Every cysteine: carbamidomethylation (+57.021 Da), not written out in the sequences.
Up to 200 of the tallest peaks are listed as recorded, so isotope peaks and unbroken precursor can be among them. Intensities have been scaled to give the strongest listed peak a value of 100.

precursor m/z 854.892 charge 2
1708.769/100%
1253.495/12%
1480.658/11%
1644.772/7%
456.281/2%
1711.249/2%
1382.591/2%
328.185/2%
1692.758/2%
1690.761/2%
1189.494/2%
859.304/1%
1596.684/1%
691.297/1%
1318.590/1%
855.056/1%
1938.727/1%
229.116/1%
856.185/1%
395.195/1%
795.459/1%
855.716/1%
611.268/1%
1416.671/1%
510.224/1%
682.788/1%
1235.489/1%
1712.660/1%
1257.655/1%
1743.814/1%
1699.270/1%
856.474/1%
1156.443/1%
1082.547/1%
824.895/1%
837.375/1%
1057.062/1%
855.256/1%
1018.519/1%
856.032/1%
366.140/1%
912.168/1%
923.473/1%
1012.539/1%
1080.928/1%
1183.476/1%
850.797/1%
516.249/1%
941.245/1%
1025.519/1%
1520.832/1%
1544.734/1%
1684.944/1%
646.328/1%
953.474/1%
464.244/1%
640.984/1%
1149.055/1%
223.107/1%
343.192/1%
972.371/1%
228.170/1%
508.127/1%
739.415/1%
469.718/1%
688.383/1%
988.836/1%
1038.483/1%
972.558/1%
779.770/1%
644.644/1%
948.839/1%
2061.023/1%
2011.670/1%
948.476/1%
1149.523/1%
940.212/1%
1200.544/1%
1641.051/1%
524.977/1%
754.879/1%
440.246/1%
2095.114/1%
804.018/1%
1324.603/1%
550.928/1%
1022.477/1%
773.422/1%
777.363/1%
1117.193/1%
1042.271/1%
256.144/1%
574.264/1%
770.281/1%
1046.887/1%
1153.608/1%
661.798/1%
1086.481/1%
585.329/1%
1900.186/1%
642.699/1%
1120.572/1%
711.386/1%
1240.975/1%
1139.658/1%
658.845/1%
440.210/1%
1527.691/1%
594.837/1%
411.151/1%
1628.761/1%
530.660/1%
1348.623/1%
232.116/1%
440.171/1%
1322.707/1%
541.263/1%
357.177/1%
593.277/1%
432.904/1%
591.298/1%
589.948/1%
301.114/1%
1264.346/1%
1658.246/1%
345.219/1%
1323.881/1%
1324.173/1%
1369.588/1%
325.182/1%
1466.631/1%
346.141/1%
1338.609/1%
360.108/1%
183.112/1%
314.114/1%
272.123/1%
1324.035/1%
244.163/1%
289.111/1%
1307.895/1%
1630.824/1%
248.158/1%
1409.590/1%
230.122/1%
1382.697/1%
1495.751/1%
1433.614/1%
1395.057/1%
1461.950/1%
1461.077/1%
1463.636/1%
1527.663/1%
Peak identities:
248.158 → y_2
395.195 → y_3
510.224 → y_4
611.268 → y_5
1156.443 → y_9
1253.495 → y_10
691.297 → y_11^2
1480.658 → y_12
229.116 → b_2
328.185 → b_3
456.281 → b_4
739.415 → b_6
1189.494 → y_10-64
1235.489 → y_10-18
682.788 → y_11-17^2
1463.636 → y_12-17
1708.769 → parent
230.122 → b_2 13C
Call: LDVKPWDDETDM(ox)TK, toss-up, 60%
Measured neutral mass: 1707.769 Da

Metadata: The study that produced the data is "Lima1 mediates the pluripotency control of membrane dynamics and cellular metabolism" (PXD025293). Derived from Mus musculus. Sample conditions: treatment: proximity-dependent biotinylation of Lima1 interactors; extract: anti-biotin antibody enrichment of biotinylated peptides. Digestion protease: trypsin. The peptides were measured on timsTOF Pro. Processing: isotope clusters collapsed and converted to charge 1; other peaks left as measured.